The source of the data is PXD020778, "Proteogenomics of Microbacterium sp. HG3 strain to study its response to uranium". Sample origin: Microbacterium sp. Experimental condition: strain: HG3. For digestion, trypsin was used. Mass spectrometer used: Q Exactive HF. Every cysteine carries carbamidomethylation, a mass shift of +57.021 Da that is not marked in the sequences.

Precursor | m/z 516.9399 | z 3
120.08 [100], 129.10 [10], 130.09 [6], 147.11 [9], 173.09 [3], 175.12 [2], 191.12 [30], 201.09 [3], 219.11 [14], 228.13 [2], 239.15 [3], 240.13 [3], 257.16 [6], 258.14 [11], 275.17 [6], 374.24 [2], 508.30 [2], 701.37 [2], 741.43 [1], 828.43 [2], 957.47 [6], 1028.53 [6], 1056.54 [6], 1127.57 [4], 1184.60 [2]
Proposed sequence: FAEADERLTAAVQK, 90%
Precursor error: +2.3 ppm
Share of listed intensity explained: 85%
Bonds covered: 6 of 13
Neutral mass: 1547.798 Da
Residues whose order the peaks leave open: E3-D5, E6-A11
Fragment matches:
120.08 [100] <imm F>, 129.10 [10] <y1-H2O>, 130.09 [6] <y1-NH3>, 147.11 [9] <y1>, 173.09 [3] <int. TA>, 175.12 [2] <?>, 191.12 [30] <a2>, 201.09 [3] <int. AE>, 219.11 [14] <b2>, 228.13 [2] <int. VQ>, 239.15 [3] <?>, 240.13 [3] <?>, 257.16 [6] <y2-H2O>, 258.14 [11] <y2-NH3>, 275.17 [6] <y2>, 374.24 [2] <y3>, 508.30 [2] <y9²⁺>, 701.37 [2] <y13²⁺>, 741.43 [1] <?>, 828.43 [2] <?>, 957.47 [6] <?>, 1028.53 [6] <?>, 1056.54 [6] <?>, 1127.57 [4] <?>, 1184.60 [2] <?>